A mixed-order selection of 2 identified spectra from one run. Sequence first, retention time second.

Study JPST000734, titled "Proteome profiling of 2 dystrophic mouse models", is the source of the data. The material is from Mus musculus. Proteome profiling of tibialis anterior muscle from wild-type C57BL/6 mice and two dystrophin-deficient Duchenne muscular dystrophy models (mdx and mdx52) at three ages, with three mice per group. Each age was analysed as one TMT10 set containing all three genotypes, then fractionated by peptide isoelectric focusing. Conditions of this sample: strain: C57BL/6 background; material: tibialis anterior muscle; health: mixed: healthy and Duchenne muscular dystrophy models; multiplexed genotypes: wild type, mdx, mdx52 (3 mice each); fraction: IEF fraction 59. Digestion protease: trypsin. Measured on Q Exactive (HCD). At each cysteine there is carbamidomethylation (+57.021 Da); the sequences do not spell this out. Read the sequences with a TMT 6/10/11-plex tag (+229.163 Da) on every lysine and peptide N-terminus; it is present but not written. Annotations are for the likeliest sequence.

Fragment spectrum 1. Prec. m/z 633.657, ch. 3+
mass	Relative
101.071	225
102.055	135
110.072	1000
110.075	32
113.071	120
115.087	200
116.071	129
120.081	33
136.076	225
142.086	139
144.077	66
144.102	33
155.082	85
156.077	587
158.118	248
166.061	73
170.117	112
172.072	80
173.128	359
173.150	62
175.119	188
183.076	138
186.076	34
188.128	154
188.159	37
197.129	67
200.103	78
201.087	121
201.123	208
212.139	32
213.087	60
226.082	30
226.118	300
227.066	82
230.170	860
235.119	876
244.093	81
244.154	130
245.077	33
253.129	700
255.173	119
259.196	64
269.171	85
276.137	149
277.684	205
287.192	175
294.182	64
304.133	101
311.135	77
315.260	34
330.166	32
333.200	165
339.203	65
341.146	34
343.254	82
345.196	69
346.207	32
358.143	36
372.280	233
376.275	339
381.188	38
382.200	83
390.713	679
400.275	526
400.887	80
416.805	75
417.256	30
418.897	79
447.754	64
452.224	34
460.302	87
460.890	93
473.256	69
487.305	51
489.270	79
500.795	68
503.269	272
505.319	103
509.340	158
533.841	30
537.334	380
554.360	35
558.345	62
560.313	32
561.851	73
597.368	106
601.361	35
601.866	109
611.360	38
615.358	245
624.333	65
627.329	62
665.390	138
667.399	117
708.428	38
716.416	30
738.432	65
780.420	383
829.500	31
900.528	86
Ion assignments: 156.08 y1 +H; 253.13 y2 +P; 381.19 y4 +GA; 452.22 y5 +A; 287.19 b1 +G; 400.28 b2 +I; 537.33 b3 +H; 269.17 b3^2; 665.39 b4 +Q; 333.20 b4^2; 780.42 b5 +D; 390.71 b5^2; 503.27 b7^2 +PQ; 624.33 b9^2 +LE; 235.12 y2-H2O; 382.20 b5-NH3^2; 259.20 a1; 372.28 a2; 509.34 a3; 200.10 internal AGA; 226.12 internal GAP; 339.20 internal PQL; 341.15 internal QDP; 101.07 imm Q; 102.06 imm E; 110.07 imm H; 230.17 intact tag
Ranking:
1. GIHQDPQLEAEAGAPH [0.99]
RT (min): 27.4

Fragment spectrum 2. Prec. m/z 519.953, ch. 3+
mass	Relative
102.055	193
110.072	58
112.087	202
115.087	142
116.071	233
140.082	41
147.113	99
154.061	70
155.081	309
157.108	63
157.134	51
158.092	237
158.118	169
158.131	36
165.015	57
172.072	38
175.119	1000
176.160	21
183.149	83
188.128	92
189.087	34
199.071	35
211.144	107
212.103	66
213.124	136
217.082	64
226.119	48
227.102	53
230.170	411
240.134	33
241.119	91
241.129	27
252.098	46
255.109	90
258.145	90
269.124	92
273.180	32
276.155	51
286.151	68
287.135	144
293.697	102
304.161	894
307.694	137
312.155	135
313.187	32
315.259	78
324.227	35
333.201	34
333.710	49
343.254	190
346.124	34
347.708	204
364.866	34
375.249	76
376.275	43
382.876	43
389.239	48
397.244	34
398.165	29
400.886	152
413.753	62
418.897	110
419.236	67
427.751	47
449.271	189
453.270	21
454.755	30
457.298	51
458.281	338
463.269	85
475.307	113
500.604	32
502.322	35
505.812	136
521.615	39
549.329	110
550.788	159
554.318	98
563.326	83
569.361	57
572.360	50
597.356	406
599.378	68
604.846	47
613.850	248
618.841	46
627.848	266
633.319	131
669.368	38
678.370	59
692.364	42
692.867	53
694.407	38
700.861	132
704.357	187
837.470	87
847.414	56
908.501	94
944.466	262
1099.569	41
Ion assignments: 175.12 y1 +R; 304.16 y2 +E; 633.32 y5 +ISE; 704.36 y6 +A; 847.41 y7 +E[Methyl]; 944.47 y8 +P; 550.79 y9^2 +R; 343.25 b1 +I; 458.28 b2 +D; 307.69 b3^2 +R; 427.75 b5^2 +PE[Methyl]; 463.27 b6^2 +A; 563.33 b8^2 +IS; 627.85 b9^2 +E; 692.36 b10^2 +E; 157.11 y1-H2O; 158.09 y1-NH3; 286.15 y2-H2O; 287.14 y2-NH3; 597.36 b3-NH3; 694.41 b4-NH3; 347.71 b4-NH3^2; 837.47 b5-NH3; 419.24 b5-NH3^2; 908.50 b6-NH3; 454.76 b6-NH3^2; 554.32 b8-H2O^2; 618.84 b9-H2O^2; 315.26 a1; 189.09 internal SE-CO; 199.07 internal SE-H2O; 213.12 internal PE[Methyl]-CO; 217.08 internal SE; 241.12 internal PE[Methyl]; 312.16 internal PE[Methyl]A; 346.12 internal SEE; 102.06 imm E; 112.09 imm R-NH3; 230.17 intact tag; 692.87 b10^2 iso1
Ranking:
1. IDRPE[Methyl]AISEER [0.90]
RT (min): 27.2